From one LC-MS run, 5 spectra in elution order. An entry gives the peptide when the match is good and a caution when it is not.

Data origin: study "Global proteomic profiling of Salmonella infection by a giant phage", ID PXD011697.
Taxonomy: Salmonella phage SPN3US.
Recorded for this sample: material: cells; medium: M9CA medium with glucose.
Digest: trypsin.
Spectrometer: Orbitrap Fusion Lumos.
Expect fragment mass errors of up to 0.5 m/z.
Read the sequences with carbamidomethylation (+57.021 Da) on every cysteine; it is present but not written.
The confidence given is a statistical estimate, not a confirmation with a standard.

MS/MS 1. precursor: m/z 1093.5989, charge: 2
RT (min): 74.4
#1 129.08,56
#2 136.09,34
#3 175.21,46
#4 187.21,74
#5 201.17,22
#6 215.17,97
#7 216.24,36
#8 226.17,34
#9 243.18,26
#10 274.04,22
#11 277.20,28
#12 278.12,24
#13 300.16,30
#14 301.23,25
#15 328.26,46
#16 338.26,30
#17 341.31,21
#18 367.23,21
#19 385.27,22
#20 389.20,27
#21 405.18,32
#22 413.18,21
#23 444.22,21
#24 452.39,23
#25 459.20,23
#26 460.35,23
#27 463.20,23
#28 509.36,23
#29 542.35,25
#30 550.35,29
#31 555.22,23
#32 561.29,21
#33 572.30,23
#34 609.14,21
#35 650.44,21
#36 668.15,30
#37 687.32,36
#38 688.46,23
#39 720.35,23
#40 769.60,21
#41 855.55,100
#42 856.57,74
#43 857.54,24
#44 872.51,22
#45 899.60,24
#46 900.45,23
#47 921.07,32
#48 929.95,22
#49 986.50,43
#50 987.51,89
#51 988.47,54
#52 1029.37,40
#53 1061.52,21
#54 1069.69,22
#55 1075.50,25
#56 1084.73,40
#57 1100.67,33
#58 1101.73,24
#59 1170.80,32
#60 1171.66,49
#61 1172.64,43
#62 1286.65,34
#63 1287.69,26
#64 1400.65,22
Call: TLISENKLDAIMPAHVIYR as its M+2 isotope
Match probability: 0.99
Other contenders: n/a
Assigned peaks:
#1 129.08,56 (n/a)
#2 136.09,34 (immonium Y)
#3 175.21,46 (y1)
#4 187.21,74 (a2)
#5 201.17,22 (n/a)
#6 215.17,97 (b2)
#7 216.24,36 (n/a)
#8 226.17,34 (n/a)
#9 243.18,26 (n/a)
#10 274.04,22 (n/a)
#11 277.20,28 (n/a)
#12 278.12,24 (n/a)
#13 300.16,30 (a3)
#14 301.23,25 (n/a)
#15 328.26,46 (b3)
#16 338.26,30 (y2)
#17 341.31,21 (n/a)
#18 367.23,21 (n/a)
#19 385.27,22 (n/a)
#20 389.20,27 (n/a)
#21 405.18,32 (n/a)
#22 413.18,21 (n/a)
#23 444.22,21 (n/a)
#24 452.39,23 (n/a)
#25 459.20,23 (n/a)
#26 460.35,23 (n/a)
#27 463.20,23 (n/a)
#28 509.36,23 (n/a)
#29 542.35,25 (n/a)
#30 550.35,29 (y4)
#31 555.22,23 (n/a)
#32 561.29,21 (n/a)
#33 572.30,23 (n/a)
#34 609.14,21 (n/a)
#35 650.44,21 (n/a)
#36 668.15,30 (n/a)
#37 687.32,36 (y5)
#38 688.46,23 (n/a)
#39 720.35,23 (n/a)
#40 769.60,21 (b7-NH3)
#41 855.55,100 (y7)
#42 856.57,74 (n/a)
#43 857.54,24 (n/a)
#44 872.51,22 (n/a)
#45 899.60,24 (b8)
#46 900.45,23 (n/a)
#47 921.07,32 (n/a)
#48 929.95,22 (n/a)
#49 986.50,43 (y8)
#50 987.51,89 (n/a)
#51 988.47,54 (n/a)
#52 1029.37,40 (n/a)
#53 1061.52,21 (n/a)
#54 1069.69,22 (n/a)
#55 1075.50,25 (n/a)
#56 1084.73,40 (n/a)
#57 1100.67,33 (n/a)
#58 1101.73,24 (n/a)
#59 1170.80,32 (y10)
#60 1171.66,49 (n/a)
#61 1172.64,43 (n/a)
#62 1286.65,34 (n/a)
#63 1287.69,26 (n/a)
#64 1400.65,22 (n/a)

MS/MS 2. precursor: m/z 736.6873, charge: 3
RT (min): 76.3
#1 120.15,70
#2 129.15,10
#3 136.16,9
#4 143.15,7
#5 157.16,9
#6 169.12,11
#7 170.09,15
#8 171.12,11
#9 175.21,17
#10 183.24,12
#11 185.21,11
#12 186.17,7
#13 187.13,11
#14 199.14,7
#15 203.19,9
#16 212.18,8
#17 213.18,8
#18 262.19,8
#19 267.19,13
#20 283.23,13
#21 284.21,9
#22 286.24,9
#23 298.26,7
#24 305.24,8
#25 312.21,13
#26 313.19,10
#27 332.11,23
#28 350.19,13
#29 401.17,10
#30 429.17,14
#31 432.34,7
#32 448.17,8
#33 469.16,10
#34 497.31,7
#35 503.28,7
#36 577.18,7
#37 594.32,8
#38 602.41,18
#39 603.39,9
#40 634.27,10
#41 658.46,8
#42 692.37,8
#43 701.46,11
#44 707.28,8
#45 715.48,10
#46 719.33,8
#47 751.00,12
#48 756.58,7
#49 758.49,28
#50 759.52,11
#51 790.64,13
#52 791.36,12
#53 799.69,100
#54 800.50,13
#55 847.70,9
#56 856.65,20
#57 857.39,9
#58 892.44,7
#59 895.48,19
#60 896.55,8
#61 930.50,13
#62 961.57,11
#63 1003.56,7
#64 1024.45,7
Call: N[+0.9840]SFFNPANYEQHGVGLASVR
Match probability: 0.98
Other contenders: n/a
Assigned peaks:
#1 120.15,70 (immonium F)
#2 129.15,10 (n/a)
#3 136.16,9 (immonium Y)
#4 143.15,7 (n/a)
#5 157.16,9 (y1-H2O)
#6 169.12,11 (n/a)
#7 170.09,15 (n/a)
#8 171.12,11 (n/a)
#9 175.21,17 (y1)
#10 183.24,12 (n/a)
#11 185.21,11 (n/a)
#12 186.17,7 (n/a)
#13 187.13,11 (n/a)
#14 199.14,7 (n/a)
#15 203.19,9 (b2)
#16 212.18,8 (n/a)
#17 213.18,8 (n/a)
#18 262.19,8 (n/a)
#19 267.19,13 (n/a)
#20 283.23,13 (n/a)
#21 284.21,9 (n/a)
#22 286.24,9 (n/a)
#23 298.26,7 (n/a)
#24 305.24,8 (n/a)
#25 312.21,13 (n/a)
#26 313.19,10 (n/a)
#27 332.11,23 (b3-H2O)
#28 350.19,13 (b3)
#29 401.17,10 (n/a)
#30 429.17,14 (n/a)
#31 432.34,7 (y4)
#32 448.17,8 (n/a)
#33 469.16,10 (n/a)
#34 497.31,7 (b4)
#35 503.28,7 (y10-H2O²⁺)
#36 577.18,7 (y11²⁺)
#37 594.32,8 (b5-NH3)
#38 602.41,18 (y6)
#39 603.39,9 (y6 M+1)
#40 634.27,10 (n/a)
#41 658.46,8 (y12²⁺)
#42 692.37,8 (n/a)
#43 701.46,11 (y7)
#44 707.28,8 (n/a)
#45 715.48,10 (y13²⁺)
#46 719.33,8 (n/a)
#47 751.00,12 (y14²⁺)
#48 756.58,7 (n/a)
#49 758.49,28 (y8)
#50 759.52,11 (y8 M+1)
#51 790.64,13 (n/a)
#52 791.36,12 (n/a)
#53 799.69,100 (y15²⁺)
#54 800.50,13 (n/a)
#55 847.70,9 (n/a)
#56 856.65,20 (y16²⁺)
#57 857.39,9 (n/a)
#58 892.44,7 (n/a)
#59 895.48,19 (y9)
#60 896.55,8 (y9 M+1)
#61 930.50,13 (n/a)
#62 961.57,11 (n/a)
#63 1003.56,7 (y18²⁺)
#64 1024.45,7 (n/a)

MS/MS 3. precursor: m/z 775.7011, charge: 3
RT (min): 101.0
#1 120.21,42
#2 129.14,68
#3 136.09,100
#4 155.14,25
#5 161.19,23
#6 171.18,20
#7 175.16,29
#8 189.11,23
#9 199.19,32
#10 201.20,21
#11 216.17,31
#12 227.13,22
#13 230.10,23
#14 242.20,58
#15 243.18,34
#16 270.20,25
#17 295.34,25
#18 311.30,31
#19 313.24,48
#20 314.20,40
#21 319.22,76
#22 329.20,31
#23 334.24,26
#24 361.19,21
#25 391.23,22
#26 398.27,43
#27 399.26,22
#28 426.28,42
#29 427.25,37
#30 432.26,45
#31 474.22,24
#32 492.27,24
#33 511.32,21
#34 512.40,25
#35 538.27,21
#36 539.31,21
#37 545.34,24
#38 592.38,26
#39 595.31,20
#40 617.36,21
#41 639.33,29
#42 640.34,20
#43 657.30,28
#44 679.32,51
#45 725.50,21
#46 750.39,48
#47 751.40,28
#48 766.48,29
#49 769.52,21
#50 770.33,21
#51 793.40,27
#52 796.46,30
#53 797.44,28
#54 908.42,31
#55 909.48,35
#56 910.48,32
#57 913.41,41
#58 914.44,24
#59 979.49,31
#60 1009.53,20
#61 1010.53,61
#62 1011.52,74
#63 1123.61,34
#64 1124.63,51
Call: TSYSAFLSQLANQYASCLKGD as its M+1 isotope
Match probability: 0.98
Other contenders: n/a
Assigned peaks:
#1 120.21,42 (immonium F)
#2 129.14,68 (n/a)
#3 136.09,100 (immonium Y)
#4 155.14,25 (n/a)
#5 161.19,23 (a2)
#6 171.18,20 (b2-H2O)
#7 175.16,29 (n/a)
#8 189.11,23 (b2)
#9 199.19,32 (n/a)
#10 201.20,21 (n/a)
#11 216.17,31 (n/a)
#12 227.13,22 (n/a)
#13 230.10,23 (n/a)
#14 242.20,58 (n/a)
#15 243.18,34 (n/a)
#16 270.20,25 (n/a)
#17 295.34,25 (n/a)
#18 311.30,31 (n/a)
#19 313.24,48 (n/a)
#20 314.20,40 (n/a)
#21 319.22,76 (y3)
#22 329.20,31 (n/a)
#23 334.24,26 (b3-H2O)
#24 361.19,21 (n/a)
#25 391.23,22 (n/a)
#26 398.27,43 (n/a)
#27 399.26,22 (n/a)
#28 426.28,42 (n/a)
#29 427.25,37 (n/a)
#30 432.26,45 (y4)
#31 474.22,24 (n/a)
#32 492.27,24 (b5-H2O)
#33 511.32,21 (n/a)
#34 512.40,25 (n/a)
#35 538.27,21 (n/a)
#36 539.31,21 (n/a)
#37 545.34,24 (n/a)
#38 592.38,26 (y5)
#39 595.31,20 (n/a)
#40 617.36,21 (n/a)
#41 639.33,29 (b6-H2O)
#42 640.34,20 (n/a)
#43 657.30,28 (b6)
#44 679.32,51 (y6)
#45 725.50,21 (y13-H2O²⁺)
#46 750.39,48 (y7)
#47 751.40,28 (y7 M+1)
#48 766.48,29 (n/a)
#49 769.52,21 (n/a)
#50 770.33,21 (n/a)
#51 793.40,27 (n/a)
#52 796.46,30 (n/a)
#53 797.44,28 (n/a)
#54 908.42,31 (y16²⁺)
#55 909.48,35 (n/a)
#56 910.48,32 (n/a)
#57 913.41,41 (y8)
#58 914.44,24 (y8 M+1)
#59 979.49,31 (n/a)
#60 1009.53,20 (n/a)
#61 1010.53,61 (n/a)
#62 1011.52,74 (n/a)
#63 1123.61,34 (n/a)
#64 1124.63,51 (n/a)

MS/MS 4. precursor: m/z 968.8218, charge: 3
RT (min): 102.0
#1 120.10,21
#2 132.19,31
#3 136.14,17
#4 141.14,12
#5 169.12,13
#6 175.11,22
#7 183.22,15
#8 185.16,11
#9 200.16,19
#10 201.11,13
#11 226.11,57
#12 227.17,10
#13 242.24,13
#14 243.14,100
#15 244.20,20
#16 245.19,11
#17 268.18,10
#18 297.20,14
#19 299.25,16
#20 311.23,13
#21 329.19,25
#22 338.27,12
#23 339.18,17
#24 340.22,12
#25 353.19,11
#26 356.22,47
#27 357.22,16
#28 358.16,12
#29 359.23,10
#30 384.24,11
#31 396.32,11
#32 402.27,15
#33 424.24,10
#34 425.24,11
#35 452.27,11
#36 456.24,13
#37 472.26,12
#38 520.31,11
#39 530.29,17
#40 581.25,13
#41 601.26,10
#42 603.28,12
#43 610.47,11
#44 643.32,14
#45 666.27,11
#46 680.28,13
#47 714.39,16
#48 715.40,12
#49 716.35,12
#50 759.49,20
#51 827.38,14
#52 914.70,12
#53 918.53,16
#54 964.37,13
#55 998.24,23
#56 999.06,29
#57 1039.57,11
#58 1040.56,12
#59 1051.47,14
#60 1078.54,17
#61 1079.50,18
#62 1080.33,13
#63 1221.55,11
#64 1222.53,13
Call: QAELPASAEFINNPLGTACGFALQLNR as its M+2 isotope
Match probability: 0.75
Other contenders: QAELPASAEFIN[+0.9840]NPLGTACGFALQLNR as its M+1 isotope, 0.05; QAELPASAEFINN[+0.9840]PLGTACGFALQLNR as its M+1 isotope, 0.05
Assigned peaks under the best match:
#1 120.10,21 (immonium F)
#2 132.19,31 (n/a)
#3 136.14,17 (n/a)
#4 141.14,12 (n/a)
#5 169.12,13 (n/a)
#6 175.11,22 (y1)
#7 183.22,15 (n/a)
#8 185.16,11 (n/a)
#9 200.16,19 (b2)
#10 201.11,13 (n/a)
#11 226.11,57 (n/a)
#12 227.17,10 (n/a)
#13 242.24,13 (n/a)
#14 243.14,100 (n/a)
#15 244.20,20 (n/a)
#16 245.19,11 (n/a)
#17 268.18,10 (n/a)
#18 297.20,14 (n/a)
#19 299.25,16 (n/a)
#20 311.23,13 (n/a)
#21 329.19,25 (b3)
#22 338.27,12 (n/a)
#23 339.18,17 (n/a)
#24 340.22,12 (n/a)
#25 353.19,11 (n/a)
#26 356.22,47 (n/a)
#27 357.22,16 (n/a)
#28 358.16,12 (n/a)
#29 359.23,10 (n/a)
#30 384.24,11 (y3-H2O)
#31 396.32,11 (n/a)
#32 402.27,15 (y3)
#33 424.24,10 (b4-H2O)
#34 425.24,11 (b4-NH3)
#35 452.27,11 (n/a)
#36 456.24,13 (n/a)
#37 472.26,12 (n/a)
#38 520.31,11 (n/a)
#39 530.29,17 (y4)
#40 581.25,13 (n/a)
#41 601.26,10 (n/a)
#42 603.28,12 (n/a)
#43 610.47,11 (b6)
#44 643.32,14 (y5)
#45 666.27,11 (n/a)
#46 680.28,13 (b7-NH3)
#47 714.39,16 (y6)
#48 715.40,12 (n/a)
#49 716.35,12 (n/a)
#50 759.49,20 (y14²⁺)
#51 827.38,14 (b16²⁺)
#52 914.70,12 (n/a)
#53 918.53,16 (y8)
#54 964.37,13 (n/a)
#55 998.24,23 (n/a)
#56 999.06,29 (n/a)
#57 1039.57,11 (n/a)
#58 1040.56,12 (n/a)
#59 1051.47,14 (n/a)
#60 1078.54,17 (y9)
#61 1079.50,18 (n/a)
#62 1080.33,13 (n/a)
#63 1221.55,11 (n/a)
#64 1222.53,13 (n/a)

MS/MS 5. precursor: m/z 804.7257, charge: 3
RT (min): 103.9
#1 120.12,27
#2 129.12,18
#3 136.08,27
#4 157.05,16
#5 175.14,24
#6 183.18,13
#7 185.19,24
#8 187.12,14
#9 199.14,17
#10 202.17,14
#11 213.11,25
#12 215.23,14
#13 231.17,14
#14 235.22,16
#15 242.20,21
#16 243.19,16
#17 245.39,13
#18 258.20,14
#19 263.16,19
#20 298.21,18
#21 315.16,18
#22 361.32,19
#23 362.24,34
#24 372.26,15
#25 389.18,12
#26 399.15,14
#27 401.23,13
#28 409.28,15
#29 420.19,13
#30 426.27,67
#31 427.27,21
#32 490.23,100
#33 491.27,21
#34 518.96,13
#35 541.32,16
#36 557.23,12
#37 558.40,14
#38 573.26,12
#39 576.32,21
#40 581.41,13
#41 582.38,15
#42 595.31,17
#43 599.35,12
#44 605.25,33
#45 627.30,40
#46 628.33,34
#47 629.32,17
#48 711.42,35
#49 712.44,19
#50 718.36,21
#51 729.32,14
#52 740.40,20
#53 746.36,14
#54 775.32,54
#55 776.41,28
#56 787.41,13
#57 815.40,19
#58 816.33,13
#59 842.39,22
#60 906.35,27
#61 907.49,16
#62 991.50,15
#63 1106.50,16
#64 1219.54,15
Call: NSLGNLFSVETLTEMGIDPAM[+15.9949]R as its M+1 isotope
Match probability: 0.99
Other contenders: n/a
Assigned peaks:
#1 120.12,27 (immonium F)
#2 129.12,18 (n/a)
#3 136.08,27 (n/a)
#4 157.05,16 (y1-H2O)
#5 175.14,24 (y1)
#6 183.18,13 (n/a)
#7 185.19,24 (n/a)
#8 187.12,14 (n/a)
#9 199.14,17 (n/a)
#10 202.17,14 (b2)
#11 213.11,25 (n/a)
#12 215.23,14 (n/a)
#13 231.17,14 (n/a)
#14 235.22,16 (n/a)
#15 242.20,21 (n/a)
#16 243.19,16 (n/a)
#17 245.39,13 (n/a)
#18 258.20,14 (n/a)
#19 263.16,19 (n/a)
#20 298.21,18 (n/a)
#21 315.16,18 (b3)
#22 361.32,19 (n/a)
#23 362.24,34 (n/a)
#24 372.26,15 (b4)
#25 389.18,12 (n/a)
#26 399.15,14 (n/a)
#27 401.23,13 (n/a)
#28 409.28,15 (n/a)
#29 420.19,13 (n/a)
#30 426.27,67 (n/a)
#31 427.27,21 (n/a)
#32 490.23,100 (y4)
#33 491.27,21 (y4 M+1)
#34 518.96,13 (n/a)
#35 541.32,16 (n/a)
#36 557.23,12 (n/a)
#37 558.40,14 (n/a)
#38 573.26,12 (n/a)
#39 576.32,21 (n/a)
#40 581.41,13 (n/a)
#41 582.38,15 (n/a)
#42 595.31,17 (n/a)
#43 599.35,12 (b6)
#44 605.25,33 (y5)
#45 627.30,40 (n/a)
#46 628.33,34 (n/a)
#47 629.32,17 (n/a)
#48 711.42,35 (n/a)
#49 712.44,19 (n/a)
#50 718.36,21 (y6)
#51 729.32,14 (b7-NH3)
#52 740.40,20 (y13²⁺)
#53 746.36,14 (b7)
#54 775.32,54 (y7)
#55 776.41,28 (y7 M+1)
#56 787.41,13 (n/a)
#57 815.40,19 (b8-H2O)
#58 816.33,13 (n/a)
#59 842.39,22 (n/a)
#60 906.35,27 (y8)
#61 907.49,16 (y8 M+1)
#62 991.50,15 (n/a)
#63 1106.50,16 (n/a)
#64 1219.54,15 (n/a)